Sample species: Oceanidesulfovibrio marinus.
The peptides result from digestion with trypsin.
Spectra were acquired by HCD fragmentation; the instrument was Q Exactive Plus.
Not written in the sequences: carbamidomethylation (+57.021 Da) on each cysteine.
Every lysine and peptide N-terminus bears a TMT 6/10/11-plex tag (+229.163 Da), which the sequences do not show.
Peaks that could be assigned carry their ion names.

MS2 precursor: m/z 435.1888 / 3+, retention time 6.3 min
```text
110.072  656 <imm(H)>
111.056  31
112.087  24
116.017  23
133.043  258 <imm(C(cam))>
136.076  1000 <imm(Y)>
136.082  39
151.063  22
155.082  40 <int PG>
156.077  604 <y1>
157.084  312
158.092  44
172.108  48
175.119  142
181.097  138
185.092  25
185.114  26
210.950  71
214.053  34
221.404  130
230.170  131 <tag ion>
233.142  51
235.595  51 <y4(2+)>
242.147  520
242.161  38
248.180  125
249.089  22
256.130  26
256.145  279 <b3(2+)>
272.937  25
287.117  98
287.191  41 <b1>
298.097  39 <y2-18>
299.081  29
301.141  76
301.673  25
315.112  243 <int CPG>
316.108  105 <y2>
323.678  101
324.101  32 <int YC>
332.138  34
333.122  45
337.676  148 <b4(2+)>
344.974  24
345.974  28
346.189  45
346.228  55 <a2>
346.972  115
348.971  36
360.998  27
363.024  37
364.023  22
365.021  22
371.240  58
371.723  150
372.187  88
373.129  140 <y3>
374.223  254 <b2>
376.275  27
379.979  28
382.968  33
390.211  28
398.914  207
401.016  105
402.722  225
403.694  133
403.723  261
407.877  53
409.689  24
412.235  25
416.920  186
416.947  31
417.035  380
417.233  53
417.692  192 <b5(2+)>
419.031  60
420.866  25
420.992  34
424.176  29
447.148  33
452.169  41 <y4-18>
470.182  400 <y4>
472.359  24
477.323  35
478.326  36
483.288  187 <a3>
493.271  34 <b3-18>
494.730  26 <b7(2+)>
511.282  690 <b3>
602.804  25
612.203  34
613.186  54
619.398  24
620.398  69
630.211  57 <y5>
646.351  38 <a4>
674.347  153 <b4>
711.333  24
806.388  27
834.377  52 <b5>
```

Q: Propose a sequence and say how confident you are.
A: GSHYCPGCH
Confidence in the match: 0.99

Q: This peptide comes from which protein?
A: 2-oxoglutarate oxidoreductase (DQK91_04190, A0A6P1ZN89), residues 20 to 28.

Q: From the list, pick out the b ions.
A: b1, b2, b3, b4, b5 and b7.